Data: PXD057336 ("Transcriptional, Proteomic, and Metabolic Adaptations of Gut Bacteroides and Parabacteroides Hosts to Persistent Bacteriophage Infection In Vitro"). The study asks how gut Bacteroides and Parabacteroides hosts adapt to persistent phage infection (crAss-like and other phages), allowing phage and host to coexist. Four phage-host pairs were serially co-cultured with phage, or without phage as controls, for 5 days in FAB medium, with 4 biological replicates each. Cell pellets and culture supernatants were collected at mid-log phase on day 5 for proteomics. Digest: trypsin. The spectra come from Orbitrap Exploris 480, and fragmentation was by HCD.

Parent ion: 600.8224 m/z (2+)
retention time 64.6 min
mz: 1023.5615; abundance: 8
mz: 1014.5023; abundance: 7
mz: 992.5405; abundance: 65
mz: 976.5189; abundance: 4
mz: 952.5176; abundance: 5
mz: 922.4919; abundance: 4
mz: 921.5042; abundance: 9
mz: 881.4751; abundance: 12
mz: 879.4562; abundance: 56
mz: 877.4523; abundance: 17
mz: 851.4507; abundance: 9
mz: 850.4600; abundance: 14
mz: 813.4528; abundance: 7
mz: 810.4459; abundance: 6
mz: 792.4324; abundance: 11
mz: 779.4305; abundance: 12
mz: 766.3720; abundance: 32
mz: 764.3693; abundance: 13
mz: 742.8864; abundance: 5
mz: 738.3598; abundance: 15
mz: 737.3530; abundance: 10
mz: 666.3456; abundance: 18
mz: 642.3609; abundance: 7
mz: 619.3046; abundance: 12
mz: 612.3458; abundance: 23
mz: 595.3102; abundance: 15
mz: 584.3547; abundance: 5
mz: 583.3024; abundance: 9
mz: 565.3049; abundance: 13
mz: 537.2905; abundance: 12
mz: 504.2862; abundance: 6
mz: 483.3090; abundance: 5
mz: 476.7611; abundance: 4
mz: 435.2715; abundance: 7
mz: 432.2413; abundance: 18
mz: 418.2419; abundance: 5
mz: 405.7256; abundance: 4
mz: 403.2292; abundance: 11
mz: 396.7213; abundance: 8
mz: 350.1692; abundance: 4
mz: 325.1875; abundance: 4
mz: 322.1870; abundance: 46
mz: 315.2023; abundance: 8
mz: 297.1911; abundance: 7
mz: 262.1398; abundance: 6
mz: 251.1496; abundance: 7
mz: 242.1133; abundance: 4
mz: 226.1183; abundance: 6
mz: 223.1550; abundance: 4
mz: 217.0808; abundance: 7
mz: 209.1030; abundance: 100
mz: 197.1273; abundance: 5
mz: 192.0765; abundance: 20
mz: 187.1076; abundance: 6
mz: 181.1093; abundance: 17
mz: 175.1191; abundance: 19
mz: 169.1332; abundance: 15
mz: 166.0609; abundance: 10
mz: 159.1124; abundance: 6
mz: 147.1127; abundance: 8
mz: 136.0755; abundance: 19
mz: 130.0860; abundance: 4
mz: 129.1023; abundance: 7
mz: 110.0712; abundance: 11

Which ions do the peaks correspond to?
175.1191 (y1+) | 403.2292 (y3+) | 619.3046 (y5+) | 766.3720 (y6+) | 879.4562 (y7+) | 992.5405 (y8+) | 565.3049 (y9++) | 209.1030 (b2+) | 322.1870 (b3+) | 435.2715 (b4+) | 181.1093 (a2+) | 217.0808 (internal TD) | 223.1550 (internal HL-CO) | 251.1496 (internal HL) | 110.0712 (H immonium)

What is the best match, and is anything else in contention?
1. AHLLFTDLDR - 90%
2. AHLLFTDIDR - 10%
I/L variants: identical fragment masses.
Another precursor seems to contribute: RIVNEPTAAALAYGLDK/3 at m/z 601.33, with 147.1127 (y1+) | 262.1398 (y2+) | 595.3102 (y5+) | 612.3458 (b5+) | 666.3456 (y6+) | 779.4305 (y7+) | 810.4459 (b7+) | 921.5042 (y9+) | 952.5176 (b9+) | 1023.5615 (b10+)